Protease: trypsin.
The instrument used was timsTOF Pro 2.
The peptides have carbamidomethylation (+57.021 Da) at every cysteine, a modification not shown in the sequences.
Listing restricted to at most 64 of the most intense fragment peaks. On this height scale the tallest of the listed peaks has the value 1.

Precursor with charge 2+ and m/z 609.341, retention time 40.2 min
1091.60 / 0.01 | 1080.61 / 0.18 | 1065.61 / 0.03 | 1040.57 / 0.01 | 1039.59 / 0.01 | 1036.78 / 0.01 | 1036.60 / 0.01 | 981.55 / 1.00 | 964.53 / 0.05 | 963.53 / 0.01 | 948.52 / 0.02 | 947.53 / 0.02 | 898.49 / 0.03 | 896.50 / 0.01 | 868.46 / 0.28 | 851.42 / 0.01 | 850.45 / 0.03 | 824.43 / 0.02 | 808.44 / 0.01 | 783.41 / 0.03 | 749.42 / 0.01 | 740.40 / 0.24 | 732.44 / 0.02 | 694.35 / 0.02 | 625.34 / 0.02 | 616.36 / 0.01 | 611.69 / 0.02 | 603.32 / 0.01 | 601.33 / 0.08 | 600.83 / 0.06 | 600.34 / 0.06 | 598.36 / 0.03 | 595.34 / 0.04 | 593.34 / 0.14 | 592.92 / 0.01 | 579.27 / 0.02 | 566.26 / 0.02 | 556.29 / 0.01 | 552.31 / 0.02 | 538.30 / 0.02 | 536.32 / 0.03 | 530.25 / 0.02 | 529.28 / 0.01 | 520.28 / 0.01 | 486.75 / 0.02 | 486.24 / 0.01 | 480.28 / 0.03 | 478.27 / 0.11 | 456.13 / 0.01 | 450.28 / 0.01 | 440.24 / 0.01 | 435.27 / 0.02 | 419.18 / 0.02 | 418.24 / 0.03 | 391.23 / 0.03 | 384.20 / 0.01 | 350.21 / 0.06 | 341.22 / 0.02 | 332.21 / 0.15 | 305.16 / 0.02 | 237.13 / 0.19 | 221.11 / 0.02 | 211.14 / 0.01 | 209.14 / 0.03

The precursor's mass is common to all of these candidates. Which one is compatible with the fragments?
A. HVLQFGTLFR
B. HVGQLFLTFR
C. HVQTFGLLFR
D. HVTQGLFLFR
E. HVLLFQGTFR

Choose A, HVLQFGTLFR. Matched b and y ions per candidate: 12 for A, 5 for B, 6 for C, 6 for D and 5 for E.

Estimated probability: 99%
Marked peaks:
981.55	y8
868.46	y7
740.40	y6
237.13	b2
1080.61	y9
332.21	b3-H2O
593.34	y5
478.27	b4
601.33	parent-NH3(2+)+i
600.34	parent-H2O(2+)
600.83	parent-NH3(2+)
964.53	y8-NH3
209.14	a2
850.45	y7-H2O
783.41	b7
418.24	y3-NH3
536.32	y4
305.16	y2-NH3
625.34	b5
435.27	y3
341.22	internal VLQ
440.24	b8-NH3(2+)
450.28	a4
896.50	b8
963.53	y8-H2O